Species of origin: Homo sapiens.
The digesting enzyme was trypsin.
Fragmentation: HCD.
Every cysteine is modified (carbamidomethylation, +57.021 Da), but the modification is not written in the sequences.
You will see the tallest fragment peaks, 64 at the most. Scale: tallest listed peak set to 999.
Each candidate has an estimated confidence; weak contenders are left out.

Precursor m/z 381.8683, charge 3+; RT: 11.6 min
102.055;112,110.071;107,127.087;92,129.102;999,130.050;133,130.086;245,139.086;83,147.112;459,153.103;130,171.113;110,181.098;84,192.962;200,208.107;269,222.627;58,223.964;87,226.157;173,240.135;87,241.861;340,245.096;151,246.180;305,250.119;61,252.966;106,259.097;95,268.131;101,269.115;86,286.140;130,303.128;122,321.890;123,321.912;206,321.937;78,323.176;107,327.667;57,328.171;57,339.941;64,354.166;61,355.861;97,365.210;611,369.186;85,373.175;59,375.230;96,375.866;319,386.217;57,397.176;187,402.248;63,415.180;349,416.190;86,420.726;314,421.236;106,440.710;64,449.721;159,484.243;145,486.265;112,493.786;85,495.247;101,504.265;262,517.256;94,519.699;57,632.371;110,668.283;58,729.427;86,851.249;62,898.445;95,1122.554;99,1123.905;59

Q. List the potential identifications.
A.
#1 [Acetyl]-DKEPKEEVK - firm, 99%

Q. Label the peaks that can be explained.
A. 102.055 [Imm-E], 129.102 [y1-H2O], 130.050 [a1], 130.086 [y1-NH3], 147.112 [y1], 226.157 [internal PK], 246.180 [y2], 268.131 [b2-H2O], 269.115 [b2-NH3], 286.140 [b2], 365.210 [y6(2+)], 375.230 [y3], 375.866 [prec-H2O(3+)], 397.176 [b3-H2O], 415.180 [b3], 420.726 [y7-H2O(2+)], 440.710 [b7-H2O(2+)], 484.243 [internal EPKE], 486.265 [y4-H2O], 493.786 [y8(2+)], 504.265 [y4], 632.371 [y5], 729.427 [y6]

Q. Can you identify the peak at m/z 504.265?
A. You are looking at y4 at m/z 504.265, which corresponds to the last 4 residues (EEVK), charge 1+.